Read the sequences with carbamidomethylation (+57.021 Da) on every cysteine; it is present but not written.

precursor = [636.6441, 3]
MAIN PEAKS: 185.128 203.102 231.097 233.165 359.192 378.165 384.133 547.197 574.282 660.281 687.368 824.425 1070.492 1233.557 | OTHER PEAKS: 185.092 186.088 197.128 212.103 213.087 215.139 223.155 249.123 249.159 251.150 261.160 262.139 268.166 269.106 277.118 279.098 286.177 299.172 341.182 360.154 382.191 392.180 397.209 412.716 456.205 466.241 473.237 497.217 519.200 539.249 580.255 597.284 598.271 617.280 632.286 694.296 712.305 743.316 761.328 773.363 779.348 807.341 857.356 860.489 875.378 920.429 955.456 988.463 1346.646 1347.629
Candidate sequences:
- AITEFLYDMHITNPDK	99%
Modifications: none
Monoisotopic mass: 1906.9135 Da
Share of listed intensity explained: 46%
Protein match: Dynein heavy chain, cytoplasmic (LMXM_25_0980, E9AXH6)
Position in protein: 4310-4325
Observed mass: 1906.910 Da
Residues whose order the peaks leave open: A1-I2, E4-F5, D8-M9, D15-K16
Explained peaks: y2 262.14, y3 359.19, y4 473.24, y5 574.28, y6 687.37, y7 824.43, y7++ 412.72, y9 1070.49, y10 1233.56, y10++ 617.28, y11 1346.65, b2 185.13, b3 286.18, y3-H2O 341.18, y4-NH3 456.21, b3-H2O 268.17, b4-H2O 397.21, TEF-H2O internal 360.15, TEF internal 378.17, MHI internal 382.19, DMH internal 384.13, LYD internal 392.18, HITN internal 466.24, DMHI internal 497.22, FLYD internal 539.25, YDMH internal 547.20

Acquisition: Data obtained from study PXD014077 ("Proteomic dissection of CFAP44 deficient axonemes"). Organism of origin: Leishmania mexicana MHOM/GT/2001/U1103. The study asks how loss of the axonemal protein CFAP44 changes the protein composition of the Leishmania mexicana flagellar axoneme. Flagellar skeletons were purified from CFAP44 knockout promastigotes and the parental Cas9 T7 line and compared by label-free quantitative proteomics. Sample details: strain: MHOM/GT/2001/U1103 Cas9 T7; material: flagellar skeletons (axonemes) of promastigotes; genotype: parental (Cas9 T7); extract: detergent- and salt-insoluble flagellar skeleton fraction. The protease here was trypsin. The measurements used Q Exactive as the mass spectrometer and HCD for fragmentation.